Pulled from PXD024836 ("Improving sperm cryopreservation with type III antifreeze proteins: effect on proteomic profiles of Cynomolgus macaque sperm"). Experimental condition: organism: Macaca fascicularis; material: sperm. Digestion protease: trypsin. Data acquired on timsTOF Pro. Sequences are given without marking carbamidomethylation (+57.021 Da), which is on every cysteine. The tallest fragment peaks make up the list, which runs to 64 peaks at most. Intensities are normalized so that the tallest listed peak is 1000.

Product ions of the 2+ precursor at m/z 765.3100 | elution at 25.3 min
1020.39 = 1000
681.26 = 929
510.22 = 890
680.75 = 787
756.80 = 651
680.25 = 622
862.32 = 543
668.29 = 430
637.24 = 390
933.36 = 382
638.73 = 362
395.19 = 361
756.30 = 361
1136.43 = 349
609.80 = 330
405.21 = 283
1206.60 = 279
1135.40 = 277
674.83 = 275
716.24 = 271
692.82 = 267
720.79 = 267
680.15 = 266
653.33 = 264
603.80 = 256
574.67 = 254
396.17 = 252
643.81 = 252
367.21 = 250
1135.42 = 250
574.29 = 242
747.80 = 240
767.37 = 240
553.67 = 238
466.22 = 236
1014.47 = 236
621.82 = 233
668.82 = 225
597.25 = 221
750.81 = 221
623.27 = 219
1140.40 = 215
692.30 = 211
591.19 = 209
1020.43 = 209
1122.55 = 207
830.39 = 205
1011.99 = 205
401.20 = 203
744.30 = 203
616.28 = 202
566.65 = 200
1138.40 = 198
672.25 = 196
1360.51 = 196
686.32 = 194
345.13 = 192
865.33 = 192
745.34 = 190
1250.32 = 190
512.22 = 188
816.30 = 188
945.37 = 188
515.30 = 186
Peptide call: GLSHDSAGCYCFR
Assignment confidence: 90%
Precursor mass error: -8.7 ppm; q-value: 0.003; Termini: one end was not made by the enzyme
Annotated peaks: {"367.21": "a(4)", "395.19": "b(4)", "510.22": "b(5)", "597.25": "b(6)", "668.29": "b(7)", "680.25": "y(11)^2", "680.75": "y(11)^2 M+1", "681.26": "y(11)^2 M+2", "756.30": "p-H2O^2", "756.80": "p-NH3^2", "862.32": "y(6)", "933.36": "y(7)", "1020.39": "y(8)", "1135.42": "y(9)", "1136.43": "y(9) M+1"}